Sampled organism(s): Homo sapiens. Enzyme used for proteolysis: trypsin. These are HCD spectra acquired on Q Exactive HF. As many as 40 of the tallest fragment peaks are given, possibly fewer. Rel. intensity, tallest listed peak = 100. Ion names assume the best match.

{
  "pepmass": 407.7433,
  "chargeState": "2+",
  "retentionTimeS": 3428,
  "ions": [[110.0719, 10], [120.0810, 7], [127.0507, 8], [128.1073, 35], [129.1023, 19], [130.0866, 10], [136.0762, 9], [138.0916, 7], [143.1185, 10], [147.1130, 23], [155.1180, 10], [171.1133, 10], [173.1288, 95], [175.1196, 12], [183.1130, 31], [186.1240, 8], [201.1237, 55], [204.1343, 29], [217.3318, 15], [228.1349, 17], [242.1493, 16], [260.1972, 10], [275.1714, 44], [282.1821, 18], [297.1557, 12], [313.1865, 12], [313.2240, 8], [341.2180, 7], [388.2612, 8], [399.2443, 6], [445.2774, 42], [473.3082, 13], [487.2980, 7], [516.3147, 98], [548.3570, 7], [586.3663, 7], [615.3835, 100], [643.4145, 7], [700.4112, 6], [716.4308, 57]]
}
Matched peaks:
m/z 147.1130: y1+
m/z 260.1972: y2+
m/z 473.3082: y4+
m/z 643.4145: y6+
m/z 129.1023: y1-H2O+
m/z 130.0866: y1-NH3+
What it could be: {"GNGINVLK": "moderate, 80%", "NLALQQK": "very weak, 15%"}
Probable second peptide in the scan: VTVAGLAGK, 2+, precursor 408.25. Ions: b2+ 201.1237, y2+ 204.1343, y3+ 275.1714, y5+ 445.2774, y6+ 516.3147, y7+ 615.3835, y8+ 716.4308